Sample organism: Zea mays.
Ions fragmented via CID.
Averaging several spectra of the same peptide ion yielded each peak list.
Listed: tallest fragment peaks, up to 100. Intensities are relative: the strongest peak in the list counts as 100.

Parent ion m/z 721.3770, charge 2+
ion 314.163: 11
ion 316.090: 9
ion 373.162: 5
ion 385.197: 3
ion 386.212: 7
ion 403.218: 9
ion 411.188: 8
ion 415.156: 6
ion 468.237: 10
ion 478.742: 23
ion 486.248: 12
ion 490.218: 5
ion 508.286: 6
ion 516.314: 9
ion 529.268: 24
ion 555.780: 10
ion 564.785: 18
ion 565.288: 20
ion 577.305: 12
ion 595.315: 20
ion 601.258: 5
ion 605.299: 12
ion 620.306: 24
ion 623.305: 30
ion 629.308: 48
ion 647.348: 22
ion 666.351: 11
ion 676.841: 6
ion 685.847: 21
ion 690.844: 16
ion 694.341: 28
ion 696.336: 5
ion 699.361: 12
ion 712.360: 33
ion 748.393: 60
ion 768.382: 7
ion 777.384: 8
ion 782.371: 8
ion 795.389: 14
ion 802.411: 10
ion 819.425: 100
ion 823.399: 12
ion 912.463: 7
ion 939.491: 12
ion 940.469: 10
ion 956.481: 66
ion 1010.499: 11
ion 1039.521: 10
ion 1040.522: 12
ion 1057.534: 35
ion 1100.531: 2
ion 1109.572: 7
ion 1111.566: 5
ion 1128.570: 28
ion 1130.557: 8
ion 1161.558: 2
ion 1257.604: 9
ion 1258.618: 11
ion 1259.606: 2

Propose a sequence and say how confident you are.
ALEATHATMLLDR (confidence 0.99)

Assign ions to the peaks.
m/z 314.163: b3
m/z 385.197: b4
m/z 403.218: y3
m/z 411.188: int. THAT
m/z 468.237: b5-H2O
m/z 478.742: y8^2+
m/z 486.248: b5
m/z 516.314: y4
m/z 529.268: y9^2+
m/z 555.780: y10-H2O^2+
m/z 564.785: y10^2+
m/z 565.288: y10^2+ isotope
m/z 595.315: a6
m/z 605.299: b6-H2O
m/z 620.306: y11-H2O^2+
m/z 623.305: b6
m/z 629.308: y11^2+
m/z 647.348: y5
m/z 666.351: a7
m/z 676.841: y12-H2O^2+
m/z 685.847: y12^2+
m/z 694.341: b7
m/z 712.360: precursor-H2O^2+
m/z 748.393: y6
m/z 777.384: b8-H2O
m/z 795.389: b8
m/z 802.411: y7-NH3
m/z 819.425: y7
m/z 956.481: y8
m/z 1039.521: b10
m/z 1040.522: y9-NH3
m/z 1057.534: y9
m/z 1128.570: y10
m/z 1257.604: y11
m/z 1258.618: y11 isotope
m/z 1259.606: y11 2nd isotope

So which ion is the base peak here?
m/z 819.425 = y7; the last 7 residues (ATMLLDR), charge 1+.

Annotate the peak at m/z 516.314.
m/z: 516.314 | Ion: y4 | Description: the last 4 residues (LLDR), charge 1+

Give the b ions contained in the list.
b3, b4, b5, b6, b7, b8 and b10.